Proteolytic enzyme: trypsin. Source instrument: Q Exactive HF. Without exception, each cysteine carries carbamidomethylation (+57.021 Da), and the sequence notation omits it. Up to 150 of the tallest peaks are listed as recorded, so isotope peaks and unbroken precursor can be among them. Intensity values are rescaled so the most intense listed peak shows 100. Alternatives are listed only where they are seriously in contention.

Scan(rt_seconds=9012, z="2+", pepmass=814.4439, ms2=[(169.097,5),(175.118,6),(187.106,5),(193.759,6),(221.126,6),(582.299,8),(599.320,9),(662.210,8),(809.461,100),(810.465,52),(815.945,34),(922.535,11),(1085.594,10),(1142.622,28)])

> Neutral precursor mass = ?
In daltons, 1626.873, from (m/z − 1.00728) × 2.

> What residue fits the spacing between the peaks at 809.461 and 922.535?
Peak-to-peak difference 113.074; matches leucine or isoleucine (L/I), residue mass 113.084.

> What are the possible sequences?
VSADLGYIPLPNNVR
Confidence in the match: confident, 99%
Other possibilities: n/a

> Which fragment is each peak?
809.461 y7, 810.465 y7 13C, 1142.622 y10, 922.535 y8, 1085.594 y9, 599.320 y5, 582.299 y5-NH3, 175.118 y1, 187.106 b2, 169.097 b2-H2O

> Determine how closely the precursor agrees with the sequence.
Calculation gives m/z 814.4438, hence an error of +0.2 ppm.

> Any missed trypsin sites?
Zero.

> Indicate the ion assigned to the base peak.
The peak at m/z 809.461 comes from y7, that is, the last 7 residues (PLPNNVR), charge 1+.

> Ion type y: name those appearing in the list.
y1, y5, y7, y8, y9 and y10.